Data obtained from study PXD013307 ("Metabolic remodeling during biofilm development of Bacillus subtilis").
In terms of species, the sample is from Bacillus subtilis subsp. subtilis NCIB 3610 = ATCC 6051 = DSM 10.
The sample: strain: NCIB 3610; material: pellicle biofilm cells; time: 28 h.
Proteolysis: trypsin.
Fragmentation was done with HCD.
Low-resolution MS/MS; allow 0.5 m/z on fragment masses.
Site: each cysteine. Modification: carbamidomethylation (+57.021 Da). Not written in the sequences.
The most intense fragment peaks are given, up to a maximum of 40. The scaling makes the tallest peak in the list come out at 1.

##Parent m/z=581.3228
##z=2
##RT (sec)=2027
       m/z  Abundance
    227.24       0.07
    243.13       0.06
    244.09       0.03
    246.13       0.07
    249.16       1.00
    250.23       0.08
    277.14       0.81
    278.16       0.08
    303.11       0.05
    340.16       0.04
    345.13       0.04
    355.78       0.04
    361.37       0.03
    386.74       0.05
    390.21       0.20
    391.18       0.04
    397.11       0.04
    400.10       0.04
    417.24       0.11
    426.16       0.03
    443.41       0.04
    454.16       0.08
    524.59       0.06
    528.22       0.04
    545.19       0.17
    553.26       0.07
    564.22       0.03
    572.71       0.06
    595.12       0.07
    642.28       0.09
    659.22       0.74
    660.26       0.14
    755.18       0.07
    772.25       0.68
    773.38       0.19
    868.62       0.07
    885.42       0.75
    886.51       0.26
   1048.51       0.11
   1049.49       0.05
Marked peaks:
303.11 y2
417.24 y3
545.19 y4
659.22 y5
772.25 y6
386.74 y6++
885.42 y7
443.41 y7++
1048.51 y8
277.14 b2
390.21 b3
400.10 y3-NH3
528.22 y4-NH3
642.28 y5-NH3
249.16 a2
391.18 b3 isotope
660.26 y5 isotope
773.38 y6 isotope
886.51 y7 isotope
1049.49 y8 isotope
ID: LYLLNQNQR (prob. 99%)
Modified residues: none | Calculated mass: 1160.6302 Da | Precursor error: +0.7 ppm | Intensity explained: 83% | Bond coverage: 7 of 8 | Taxon: Bacillus subtilis | Order not fixed by the main ion series: Q8-R9